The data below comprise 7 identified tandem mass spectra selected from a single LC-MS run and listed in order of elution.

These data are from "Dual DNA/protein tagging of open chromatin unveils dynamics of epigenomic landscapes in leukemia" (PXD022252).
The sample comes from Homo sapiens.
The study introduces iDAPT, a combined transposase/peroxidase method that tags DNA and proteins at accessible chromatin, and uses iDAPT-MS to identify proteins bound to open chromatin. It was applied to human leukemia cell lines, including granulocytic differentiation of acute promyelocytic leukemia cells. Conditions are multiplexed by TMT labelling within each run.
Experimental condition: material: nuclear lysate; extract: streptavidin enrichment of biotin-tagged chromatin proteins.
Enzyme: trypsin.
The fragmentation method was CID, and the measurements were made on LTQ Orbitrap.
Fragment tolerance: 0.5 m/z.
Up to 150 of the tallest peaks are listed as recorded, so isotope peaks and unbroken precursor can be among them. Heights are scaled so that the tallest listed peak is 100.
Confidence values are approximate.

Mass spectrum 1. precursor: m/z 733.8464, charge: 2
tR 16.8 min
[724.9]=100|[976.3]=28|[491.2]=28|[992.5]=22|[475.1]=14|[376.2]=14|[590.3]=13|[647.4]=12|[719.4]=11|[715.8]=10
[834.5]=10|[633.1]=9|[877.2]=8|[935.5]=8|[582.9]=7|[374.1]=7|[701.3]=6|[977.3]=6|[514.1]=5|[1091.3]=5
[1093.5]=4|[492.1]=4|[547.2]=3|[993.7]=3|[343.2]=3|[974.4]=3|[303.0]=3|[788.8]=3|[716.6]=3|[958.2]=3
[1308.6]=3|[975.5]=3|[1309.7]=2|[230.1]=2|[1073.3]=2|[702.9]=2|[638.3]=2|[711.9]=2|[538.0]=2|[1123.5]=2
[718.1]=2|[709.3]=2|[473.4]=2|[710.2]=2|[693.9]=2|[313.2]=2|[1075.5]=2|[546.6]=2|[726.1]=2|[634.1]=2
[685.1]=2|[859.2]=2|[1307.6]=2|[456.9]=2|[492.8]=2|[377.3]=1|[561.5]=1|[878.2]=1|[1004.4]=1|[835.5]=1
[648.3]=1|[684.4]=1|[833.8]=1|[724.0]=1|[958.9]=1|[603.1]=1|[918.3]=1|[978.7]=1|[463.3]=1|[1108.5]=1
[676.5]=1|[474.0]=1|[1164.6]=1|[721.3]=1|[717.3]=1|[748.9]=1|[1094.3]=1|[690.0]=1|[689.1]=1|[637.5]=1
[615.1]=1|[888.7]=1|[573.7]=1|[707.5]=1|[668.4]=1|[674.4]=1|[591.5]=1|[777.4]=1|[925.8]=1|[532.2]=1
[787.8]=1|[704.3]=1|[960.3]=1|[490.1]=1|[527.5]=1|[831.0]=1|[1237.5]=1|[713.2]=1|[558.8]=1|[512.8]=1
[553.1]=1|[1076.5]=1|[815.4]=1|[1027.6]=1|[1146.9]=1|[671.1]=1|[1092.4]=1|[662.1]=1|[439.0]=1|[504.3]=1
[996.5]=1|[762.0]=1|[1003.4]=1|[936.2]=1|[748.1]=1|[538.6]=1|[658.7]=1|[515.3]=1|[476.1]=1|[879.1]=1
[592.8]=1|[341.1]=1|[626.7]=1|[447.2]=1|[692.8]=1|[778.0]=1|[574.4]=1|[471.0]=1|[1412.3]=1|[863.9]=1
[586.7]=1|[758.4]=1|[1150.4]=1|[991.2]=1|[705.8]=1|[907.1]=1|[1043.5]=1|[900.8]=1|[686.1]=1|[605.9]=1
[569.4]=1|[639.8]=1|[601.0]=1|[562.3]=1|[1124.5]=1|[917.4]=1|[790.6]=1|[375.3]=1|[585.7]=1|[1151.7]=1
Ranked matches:
1. (+42.01)-MEATGTDEVDK(+229.16) | high
Molecular formula: C57[13C]4H100N13[15N]O25S
Organism: Homo sapiens
Marked peaks: b2 = 303.0, b3 = 374.1, y1 = 376.2, y1 M+1 = 377.3, b4 = 475.1, b4 M+1 = 476.1, y2 = 491.2, y2 M+1 = 492.1, b5-H2O = 514.1, y8(2+) = 547.2, y9(2+) = 582.9, y3 = 590.3, y3 M+1 = 591.5, b6 = 633.1, b6 M+1 = 634.1, y10-H2O(2+) = 638.3, y10(2+) = 647.4, y4-H2O = 701.3, y4 = 719.4, precursor-H2O(2+) = 724.9, y5 = 834.5, y5 M+1 = 835.5, b8 = 877.2, b8 M+1 = 878.2, y6 = 935.5, b9-H2O = 958.2, y7-H2O = 974.4, b9 = 976.3, b9 M+1 = 977.3, y7 = 992.5, y7 M+1 = 993.7, b10-H2O = 1073.3, b10 = 1091.3, b10 M+1 = 1092.4, y8 = 1093.5, y8 M+1 = 1094.3

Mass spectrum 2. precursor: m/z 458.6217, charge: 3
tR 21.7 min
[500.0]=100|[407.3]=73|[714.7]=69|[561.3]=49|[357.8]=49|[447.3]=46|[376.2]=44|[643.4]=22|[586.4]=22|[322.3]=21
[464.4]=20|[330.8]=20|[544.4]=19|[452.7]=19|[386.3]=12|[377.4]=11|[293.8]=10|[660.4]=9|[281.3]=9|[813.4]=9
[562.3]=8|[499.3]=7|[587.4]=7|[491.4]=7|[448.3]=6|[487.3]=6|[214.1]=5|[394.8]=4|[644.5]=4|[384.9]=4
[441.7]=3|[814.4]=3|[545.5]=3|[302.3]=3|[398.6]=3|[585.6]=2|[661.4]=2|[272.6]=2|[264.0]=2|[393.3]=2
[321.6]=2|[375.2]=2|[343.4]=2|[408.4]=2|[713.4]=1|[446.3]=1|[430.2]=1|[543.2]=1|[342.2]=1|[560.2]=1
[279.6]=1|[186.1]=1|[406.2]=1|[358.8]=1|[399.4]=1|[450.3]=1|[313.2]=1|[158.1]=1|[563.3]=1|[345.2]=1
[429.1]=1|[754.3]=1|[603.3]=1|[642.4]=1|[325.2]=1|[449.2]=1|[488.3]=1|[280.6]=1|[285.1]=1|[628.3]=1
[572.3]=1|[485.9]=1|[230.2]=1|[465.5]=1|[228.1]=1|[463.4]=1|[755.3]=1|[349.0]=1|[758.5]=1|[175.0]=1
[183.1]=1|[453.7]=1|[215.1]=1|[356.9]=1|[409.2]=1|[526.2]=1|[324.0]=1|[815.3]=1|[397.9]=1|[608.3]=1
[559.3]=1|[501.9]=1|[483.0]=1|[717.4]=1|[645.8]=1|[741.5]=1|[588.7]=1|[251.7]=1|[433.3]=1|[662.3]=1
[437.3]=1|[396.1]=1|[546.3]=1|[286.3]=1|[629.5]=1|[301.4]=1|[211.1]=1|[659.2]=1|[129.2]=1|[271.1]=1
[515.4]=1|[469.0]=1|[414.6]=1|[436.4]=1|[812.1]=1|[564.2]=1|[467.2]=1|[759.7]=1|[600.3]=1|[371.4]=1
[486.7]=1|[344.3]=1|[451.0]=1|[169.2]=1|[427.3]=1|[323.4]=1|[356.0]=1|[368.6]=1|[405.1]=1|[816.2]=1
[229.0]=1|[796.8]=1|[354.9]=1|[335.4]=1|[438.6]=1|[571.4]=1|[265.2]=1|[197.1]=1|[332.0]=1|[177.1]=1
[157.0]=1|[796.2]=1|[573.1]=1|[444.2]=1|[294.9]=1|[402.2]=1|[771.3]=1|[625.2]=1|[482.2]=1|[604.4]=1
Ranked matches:
1. (+229.16)-ISGVQVNAK(+229.16) | high
Molecular formula: C55[13C]8H110N14[15N]2O17
Organism: Homo sapiens
Marked peaks: y3(2+) = 281.3, b4(2+) = 293.8, y4(2+) = 330.8, b5(2+) = 357.8, y1 = 376.2, y1 M+1 = 377.4, y5(2+) = 394.8, b6(2+) = 407.3, y2 = 447.3, y2 M+1 = 448.3, precursor-H2O(3+) = 452.7, b7(2+) = 464.4, b3 = 487.3, b3 M+1 = 488.3, b8(2+) = 500.0, y3-NH3 = 544.4, y3-NH3 M+1 = 545.5, y3 = 561.3, y3 M+1 = 562.3, b4 = 586.4, b4 M+1 = 587.4, y4-NH3 = 643.4, y4-NH3 M+1 = 644.5, y4 = 660.4, y4 M+1 = 661.4, b6 = 813.4, b6 M+1 = 814.4

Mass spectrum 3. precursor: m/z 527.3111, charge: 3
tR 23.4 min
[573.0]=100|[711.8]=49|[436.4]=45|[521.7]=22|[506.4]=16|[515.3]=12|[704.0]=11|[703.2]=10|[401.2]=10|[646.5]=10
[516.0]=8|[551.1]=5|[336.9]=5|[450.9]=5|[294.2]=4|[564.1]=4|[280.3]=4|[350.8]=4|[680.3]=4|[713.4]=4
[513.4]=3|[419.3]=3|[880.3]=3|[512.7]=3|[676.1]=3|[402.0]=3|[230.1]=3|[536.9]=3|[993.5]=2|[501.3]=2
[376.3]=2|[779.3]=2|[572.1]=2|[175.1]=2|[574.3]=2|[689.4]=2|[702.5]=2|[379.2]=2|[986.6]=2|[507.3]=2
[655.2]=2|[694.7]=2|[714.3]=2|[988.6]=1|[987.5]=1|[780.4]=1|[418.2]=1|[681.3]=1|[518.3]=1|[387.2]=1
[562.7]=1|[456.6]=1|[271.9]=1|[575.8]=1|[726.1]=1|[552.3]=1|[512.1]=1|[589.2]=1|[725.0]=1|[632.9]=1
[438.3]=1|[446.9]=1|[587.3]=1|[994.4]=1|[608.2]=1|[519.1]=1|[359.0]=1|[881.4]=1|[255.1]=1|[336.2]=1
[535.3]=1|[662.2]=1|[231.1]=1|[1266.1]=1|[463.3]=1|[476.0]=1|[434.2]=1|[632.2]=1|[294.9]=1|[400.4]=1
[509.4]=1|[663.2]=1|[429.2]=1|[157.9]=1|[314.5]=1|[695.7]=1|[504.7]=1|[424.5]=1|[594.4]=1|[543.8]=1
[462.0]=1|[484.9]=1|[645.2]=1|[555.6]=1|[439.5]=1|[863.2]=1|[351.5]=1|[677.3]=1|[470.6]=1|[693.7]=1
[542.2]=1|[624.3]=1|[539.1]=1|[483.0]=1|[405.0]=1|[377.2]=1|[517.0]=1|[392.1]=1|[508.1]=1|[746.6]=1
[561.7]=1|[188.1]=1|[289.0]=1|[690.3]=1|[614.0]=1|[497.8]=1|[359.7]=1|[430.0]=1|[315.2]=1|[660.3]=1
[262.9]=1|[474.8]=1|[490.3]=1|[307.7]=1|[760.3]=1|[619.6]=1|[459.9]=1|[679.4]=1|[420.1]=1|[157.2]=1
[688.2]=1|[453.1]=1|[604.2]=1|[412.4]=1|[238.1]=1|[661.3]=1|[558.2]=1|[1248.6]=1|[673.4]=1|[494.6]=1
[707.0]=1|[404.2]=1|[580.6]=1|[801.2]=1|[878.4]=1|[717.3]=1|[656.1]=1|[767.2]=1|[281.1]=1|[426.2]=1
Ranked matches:
1. (+229.16)-K(+229.16)LTVEDFNR | high
Molecular formula: C65[13C]8H120N16[15N]2O20
Organism: Homo sapiens
Marked peaks: y1 = 175.1, b1(2+) = 294.2, b2(2+) = 350.8, b3(2+) = 401.2, y3-NH3 = 419.3, y3 = 436.4, b4(2+) = 450.9, b5-H2O(2+) = 506.4, b5(2+) = 515.3, precursor-H2O(3+) = 521.7, y4 = 551.1, y4 M+1 = 552.3, b6(2+) = 573.0, b7(2+) = 646.5, y5 = 680.3, y5 M+1 = 681.3, b8(2+) = 703.2, y6 = 779.3, y6 M+1 = 780.4, y7 = 880.3, y7 M+1 = 881.4, y8 = 993.5, y8 M+1 = 994.4

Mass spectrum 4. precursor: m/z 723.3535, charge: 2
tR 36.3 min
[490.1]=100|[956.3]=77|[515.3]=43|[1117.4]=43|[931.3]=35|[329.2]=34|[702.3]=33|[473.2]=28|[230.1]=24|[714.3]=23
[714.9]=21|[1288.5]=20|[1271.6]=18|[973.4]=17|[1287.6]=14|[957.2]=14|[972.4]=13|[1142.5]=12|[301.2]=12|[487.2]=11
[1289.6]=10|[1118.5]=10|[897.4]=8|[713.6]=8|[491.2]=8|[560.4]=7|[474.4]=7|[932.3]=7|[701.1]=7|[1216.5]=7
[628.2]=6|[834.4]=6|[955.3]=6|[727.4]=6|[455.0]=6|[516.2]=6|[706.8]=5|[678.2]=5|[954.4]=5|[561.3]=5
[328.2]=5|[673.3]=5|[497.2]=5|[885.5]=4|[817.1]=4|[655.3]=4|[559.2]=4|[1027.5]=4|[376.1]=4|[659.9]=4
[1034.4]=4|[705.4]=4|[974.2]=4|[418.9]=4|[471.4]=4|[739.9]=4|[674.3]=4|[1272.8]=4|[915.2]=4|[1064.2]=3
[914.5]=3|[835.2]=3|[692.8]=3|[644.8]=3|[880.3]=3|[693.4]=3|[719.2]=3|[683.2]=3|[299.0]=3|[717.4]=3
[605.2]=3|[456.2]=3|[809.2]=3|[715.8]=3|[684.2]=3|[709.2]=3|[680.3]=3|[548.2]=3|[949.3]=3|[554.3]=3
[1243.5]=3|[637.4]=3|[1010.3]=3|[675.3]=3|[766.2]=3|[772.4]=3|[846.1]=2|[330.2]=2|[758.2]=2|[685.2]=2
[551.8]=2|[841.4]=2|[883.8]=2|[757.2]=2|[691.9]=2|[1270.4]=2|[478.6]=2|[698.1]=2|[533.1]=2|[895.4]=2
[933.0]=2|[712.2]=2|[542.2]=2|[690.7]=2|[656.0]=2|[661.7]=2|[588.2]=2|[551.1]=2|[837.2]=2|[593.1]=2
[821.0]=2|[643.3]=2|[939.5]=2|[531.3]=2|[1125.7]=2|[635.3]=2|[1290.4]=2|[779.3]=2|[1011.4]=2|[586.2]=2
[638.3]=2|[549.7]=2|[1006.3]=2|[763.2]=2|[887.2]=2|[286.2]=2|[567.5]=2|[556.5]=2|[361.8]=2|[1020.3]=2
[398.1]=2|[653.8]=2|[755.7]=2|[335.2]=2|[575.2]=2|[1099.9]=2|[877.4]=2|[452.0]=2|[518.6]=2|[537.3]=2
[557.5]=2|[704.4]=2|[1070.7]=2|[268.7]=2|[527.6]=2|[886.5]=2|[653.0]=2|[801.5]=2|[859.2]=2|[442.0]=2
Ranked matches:
1. (+229.16)-VWPDNDWER | high
Molecular formula: C63[13C]4H93N16[15N]O19
Organism: Homo sapiens
Marked peaks: a1 = 301.2, b1 = 329.2, y3-NH3 = 473.2, y3-NH3 M+1 = 474.4, a2 = 487.2, y3 = 490.1, y3 M+1 = 491.2, b2 = 515.3, b2 M+1 = 516.2, y4-NH3 = 588.2, y4 = 605.2, y5-NH3 = 702.3, precursor-H2O(2+) = 714.3, y5 = 719.2, b4 = 727.4, y6 = 834.4, b5 = 841.4, y7 = 931.3, y7 M+1 = 932.3, b6 = 956.3, b6 M+1 = 957.2, y8 = 1117.4, y8 M+1 = 1118.5, b7 = 1142.5, b8 = 1271.6

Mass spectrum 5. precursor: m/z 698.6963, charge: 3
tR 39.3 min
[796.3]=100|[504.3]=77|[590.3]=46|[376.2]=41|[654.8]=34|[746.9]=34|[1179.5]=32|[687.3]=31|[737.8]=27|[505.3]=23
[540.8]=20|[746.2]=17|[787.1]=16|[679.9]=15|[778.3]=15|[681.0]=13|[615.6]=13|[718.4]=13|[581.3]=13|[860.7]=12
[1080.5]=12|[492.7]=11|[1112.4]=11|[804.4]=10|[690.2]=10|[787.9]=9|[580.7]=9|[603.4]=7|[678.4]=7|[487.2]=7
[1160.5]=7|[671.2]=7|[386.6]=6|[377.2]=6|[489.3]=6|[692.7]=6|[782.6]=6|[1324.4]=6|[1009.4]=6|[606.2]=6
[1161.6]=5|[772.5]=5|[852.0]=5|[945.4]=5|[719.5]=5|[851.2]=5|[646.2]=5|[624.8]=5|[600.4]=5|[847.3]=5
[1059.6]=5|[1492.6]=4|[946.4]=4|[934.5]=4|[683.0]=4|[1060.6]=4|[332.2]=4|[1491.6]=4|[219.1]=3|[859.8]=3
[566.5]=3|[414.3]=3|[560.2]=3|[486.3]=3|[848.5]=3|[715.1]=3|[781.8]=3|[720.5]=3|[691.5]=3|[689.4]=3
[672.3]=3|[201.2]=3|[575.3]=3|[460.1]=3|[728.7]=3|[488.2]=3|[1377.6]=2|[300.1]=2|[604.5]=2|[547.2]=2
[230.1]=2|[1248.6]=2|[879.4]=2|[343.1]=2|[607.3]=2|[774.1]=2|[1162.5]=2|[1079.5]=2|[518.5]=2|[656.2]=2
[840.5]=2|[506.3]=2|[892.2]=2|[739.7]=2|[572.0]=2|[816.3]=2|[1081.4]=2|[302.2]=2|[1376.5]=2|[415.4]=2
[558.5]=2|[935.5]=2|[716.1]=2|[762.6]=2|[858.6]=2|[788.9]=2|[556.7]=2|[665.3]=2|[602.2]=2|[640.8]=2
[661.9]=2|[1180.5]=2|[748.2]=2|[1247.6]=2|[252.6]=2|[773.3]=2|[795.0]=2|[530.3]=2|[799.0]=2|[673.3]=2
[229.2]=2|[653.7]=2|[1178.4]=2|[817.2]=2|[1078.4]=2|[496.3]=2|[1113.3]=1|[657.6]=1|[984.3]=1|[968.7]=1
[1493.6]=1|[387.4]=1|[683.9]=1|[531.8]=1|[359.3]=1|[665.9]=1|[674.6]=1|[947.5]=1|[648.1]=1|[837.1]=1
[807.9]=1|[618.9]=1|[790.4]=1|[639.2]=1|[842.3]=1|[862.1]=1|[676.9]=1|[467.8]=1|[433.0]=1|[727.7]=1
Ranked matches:
1. (+229.16)-LAWDTENTSEDVQK(+229.16) | high
Molecular formula: C85[13C]8H146N20[15N]2O32
Organism: Homo sapiens
Marked peaks: b1 = 343.1, y1 = 376.2, y1 M+1 = 377.2, b2 = 414.3, y2-H2O = 486.3, y2-NH3 = 487.2, y2-NH3 M+1 = 488.2, y2 = 504.3, y2 M+1 = 505.3, y7(2+) = 518.5, y8(2+) = 575.3, b8(2+) = 581.3, b3 = 600.4, y3 = 603.4, y3 M+1 = 604.5, b9-H2O(2+) = 615.6, b10-H2O(2+) = 679.9, a4 = 687.3, y10(2+) = 690.2, y4 = 718.4, y4 M+1 = 719.5, b11-H2O(2+) or b11-NH3(2+) = 737.8, b11(2+) = 746.2, b12-H2O(2+) = 787.1, b12(2+) = 796.3, y5 = 847.3, y5 M+1 = 848.5, y6 = 934.5, y6 M+1 = 935.5, b6 = 945.4, b7 = 1059.6, b7 M+1 = 1060.6, b8 = 1160.5, b8 M+1 = 1161.6, b11 = 1491.6, b11 M+1 = 1492.6

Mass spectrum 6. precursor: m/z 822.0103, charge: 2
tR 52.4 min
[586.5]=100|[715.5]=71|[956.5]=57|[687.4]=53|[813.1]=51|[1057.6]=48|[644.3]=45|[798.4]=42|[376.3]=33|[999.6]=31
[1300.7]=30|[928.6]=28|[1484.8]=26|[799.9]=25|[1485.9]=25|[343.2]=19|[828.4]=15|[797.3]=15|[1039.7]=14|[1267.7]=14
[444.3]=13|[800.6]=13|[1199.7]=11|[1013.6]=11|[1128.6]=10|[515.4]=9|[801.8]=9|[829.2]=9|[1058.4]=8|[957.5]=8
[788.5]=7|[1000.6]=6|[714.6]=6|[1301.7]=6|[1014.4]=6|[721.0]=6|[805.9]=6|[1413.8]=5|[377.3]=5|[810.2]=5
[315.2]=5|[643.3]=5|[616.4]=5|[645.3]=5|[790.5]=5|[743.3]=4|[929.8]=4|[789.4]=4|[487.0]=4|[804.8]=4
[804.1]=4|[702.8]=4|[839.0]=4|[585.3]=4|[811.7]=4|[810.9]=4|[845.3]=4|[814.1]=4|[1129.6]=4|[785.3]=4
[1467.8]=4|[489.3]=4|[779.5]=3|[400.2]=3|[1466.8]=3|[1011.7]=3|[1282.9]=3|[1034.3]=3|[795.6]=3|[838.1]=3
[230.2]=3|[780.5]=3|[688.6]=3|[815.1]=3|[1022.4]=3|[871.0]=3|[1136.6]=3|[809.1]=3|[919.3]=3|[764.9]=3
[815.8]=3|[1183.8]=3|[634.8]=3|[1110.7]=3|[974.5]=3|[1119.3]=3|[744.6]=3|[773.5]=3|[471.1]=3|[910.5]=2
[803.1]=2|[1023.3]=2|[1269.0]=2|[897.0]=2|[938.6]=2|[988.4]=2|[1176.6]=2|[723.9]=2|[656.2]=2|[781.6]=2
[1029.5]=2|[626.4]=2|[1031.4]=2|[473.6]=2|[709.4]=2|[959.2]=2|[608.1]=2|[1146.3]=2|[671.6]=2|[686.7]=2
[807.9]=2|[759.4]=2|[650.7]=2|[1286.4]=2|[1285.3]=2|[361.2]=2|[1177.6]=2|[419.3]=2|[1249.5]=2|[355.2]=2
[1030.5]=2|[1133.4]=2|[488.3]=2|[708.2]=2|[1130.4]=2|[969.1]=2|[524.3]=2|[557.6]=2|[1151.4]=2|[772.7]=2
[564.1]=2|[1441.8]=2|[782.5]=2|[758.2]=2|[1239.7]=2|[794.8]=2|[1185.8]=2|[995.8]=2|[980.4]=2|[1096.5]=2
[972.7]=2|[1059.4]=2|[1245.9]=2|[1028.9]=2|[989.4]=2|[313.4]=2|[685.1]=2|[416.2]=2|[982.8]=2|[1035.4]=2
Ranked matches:
1. (+229.16)-LTAEAIQTPLK(+229.16) | high
Molecular formula: C69[13C]8H133N15[15N]2O21
Organism: Homo sapiens
Marked peaks: a1 = 315.2, b1 = 343.2, y1 = 376.3, y1 M+1 = 377.3, b2 = 444.3, y2 = 489.3, b3 = 515.4, y3 = 586.5, a4 = 616.4, b4-H2O = 626.4, b4 = 644.3, b4 M+1 = 645.3, y4 = 687.4, y4 M+1 = 688.6, b5 = 715.5, y5-NH3 = 798.4, a6 = 800.6, precursor-H2O(2+) = 813.1, b6 = 828.4, b6 M+1 = 829.2, y6-H2O = 910.5, y6 = 928.6, b7-H2O = 938.6, b7 = 956.5, b7 M+1 = 957.5, y7 = 999.6, y7 M+1 = 1000.6, b8 = 1057.6, b8 M+1 = 1058.4, y8-H2O = 1110.7, y8 = 1128.6, y8 M+1 = 1129.6, b9-H2O = 1136.6, y9 = 1199.7, b10 = 1267.7, y10 = 1300.7, y10 M+1 = 1301.7

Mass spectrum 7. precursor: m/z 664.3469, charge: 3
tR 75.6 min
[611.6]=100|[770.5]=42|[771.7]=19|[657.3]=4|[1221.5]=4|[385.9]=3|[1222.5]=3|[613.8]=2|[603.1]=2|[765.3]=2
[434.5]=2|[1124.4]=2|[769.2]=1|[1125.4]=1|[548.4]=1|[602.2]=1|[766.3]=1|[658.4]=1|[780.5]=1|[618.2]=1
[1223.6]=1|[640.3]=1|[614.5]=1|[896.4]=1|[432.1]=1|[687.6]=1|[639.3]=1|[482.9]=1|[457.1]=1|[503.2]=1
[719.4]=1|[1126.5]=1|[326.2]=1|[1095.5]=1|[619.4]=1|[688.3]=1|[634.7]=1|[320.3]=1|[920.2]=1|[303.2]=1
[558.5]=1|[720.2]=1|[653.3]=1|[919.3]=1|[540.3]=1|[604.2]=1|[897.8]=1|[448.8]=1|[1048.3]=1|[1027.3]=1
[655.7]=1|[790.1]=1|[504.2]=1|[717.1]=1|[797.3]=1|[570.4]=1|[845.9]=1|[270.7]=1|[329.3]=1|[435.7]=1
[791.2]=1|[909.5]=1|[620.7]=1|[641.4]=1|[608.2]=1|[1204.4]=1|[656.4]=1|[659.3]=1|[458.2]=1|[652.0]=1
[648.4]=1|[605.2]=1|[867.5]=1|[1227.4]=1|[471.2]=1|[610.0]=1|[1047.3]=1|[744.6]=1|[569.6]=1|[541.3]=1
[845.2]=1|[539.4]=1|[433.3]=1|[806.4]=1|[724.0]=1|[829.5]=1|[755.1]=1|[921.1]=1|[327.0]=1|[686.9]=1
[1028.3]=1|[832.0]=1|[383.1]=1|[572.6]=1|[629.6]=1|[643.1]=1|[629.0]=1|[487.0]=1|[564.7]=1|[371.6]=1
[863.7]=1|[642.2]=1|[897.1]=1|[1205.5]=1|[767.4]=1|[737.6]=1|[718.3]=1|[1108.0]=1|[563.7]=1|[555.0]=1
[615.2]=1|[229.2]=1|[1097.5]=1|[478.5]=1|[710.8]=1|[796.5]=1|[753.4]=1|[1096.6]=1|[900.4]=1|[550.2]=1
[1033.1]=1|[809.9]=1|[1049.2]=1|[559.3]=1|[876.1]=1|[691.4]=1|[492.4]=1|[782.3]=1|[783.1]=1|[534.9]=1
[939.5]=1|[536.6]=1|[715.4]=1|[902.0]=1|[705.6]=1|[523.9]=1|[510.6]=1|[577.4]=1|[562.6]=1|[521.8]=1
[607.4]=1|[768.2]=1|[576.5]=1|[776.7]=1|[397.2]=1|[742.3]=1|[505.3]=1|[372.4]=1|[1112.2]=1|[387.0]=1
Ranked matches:
1. (+229.16)-QLSVIPPMMFDAEQR | fairly high
Molecular formula: C85[13C]4H144N21[15N]O25S2
Organism: Homo sapiens
Marked peaks: b5(2+) = 385.9, y10(2+) = 611.6, b9(2+) = 613.8, b4 = 657.3, b4 M+1 = 658.4, y6 = 765.3, y6 M+1 = 766.3, b5 = 770.5, b5 M+1 = 771.7, y10 = 1221.5, y10 M+1 = 1222.5